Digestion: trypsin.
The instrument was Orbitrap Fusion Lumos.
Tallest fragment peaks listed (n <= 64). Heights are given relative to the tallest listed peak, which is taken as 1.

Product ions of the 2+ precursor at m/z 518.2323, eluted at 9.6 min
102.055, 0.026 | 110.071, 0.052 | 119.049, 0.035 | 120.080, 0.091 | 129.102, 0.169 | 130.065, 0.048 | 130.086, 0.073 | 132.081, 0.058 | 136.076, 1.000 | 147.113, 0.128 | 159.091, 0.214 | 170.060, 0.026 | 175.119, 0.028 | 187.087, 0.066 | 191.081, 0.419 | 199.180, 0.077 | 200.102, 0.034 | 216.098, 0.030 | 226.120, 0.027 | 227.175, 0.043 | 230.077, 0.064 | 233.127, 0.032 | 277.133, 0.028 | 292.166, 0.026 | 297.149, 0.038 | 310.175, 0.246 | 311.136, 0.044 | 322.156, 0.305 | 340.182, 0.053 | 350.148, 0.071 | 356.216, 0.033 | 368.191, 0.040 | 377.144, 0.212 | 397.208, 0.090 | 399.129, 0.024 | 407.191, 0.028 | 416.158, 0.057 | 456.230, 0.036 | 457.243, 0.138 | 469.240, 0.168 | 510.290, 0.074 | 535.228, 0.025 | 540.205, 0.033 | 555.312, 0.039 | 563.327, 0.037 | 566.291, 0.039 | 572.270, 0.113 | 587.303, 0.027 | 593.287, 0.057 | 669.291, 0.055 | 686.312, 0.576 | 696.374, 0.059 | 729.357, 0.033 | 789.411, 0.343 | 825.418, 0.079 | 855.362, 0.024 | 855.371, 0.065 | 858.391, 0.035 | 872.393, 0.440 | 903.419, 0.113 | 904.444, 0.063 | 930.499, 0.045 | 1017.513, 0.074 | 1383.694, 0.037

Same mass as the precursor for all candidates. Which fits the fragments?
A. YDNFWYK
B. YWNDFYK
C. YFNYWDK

Best fit: B

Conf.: near certain
What each peak is: 136.076: imm Y | 686.312: y5 | 872.393: y6 | 322.156: a2 | 310.175: y2 | 159.091: imm W | 377.144: int(NDF) | 129.102: y1-H2O | 457.243: y3 | 147.113: y1 | 572.270: y4 | 120.080: imm F | 130.086: y1-NH3 | 350.148: b2 | 855.371: y6-NH3 | 230.077: int(ND) | 416.158: int(WND) | 669.291: y5-NH3 | 311.136: int(FY) | 540.205: int(NDFY) | 292.166: y2-H2O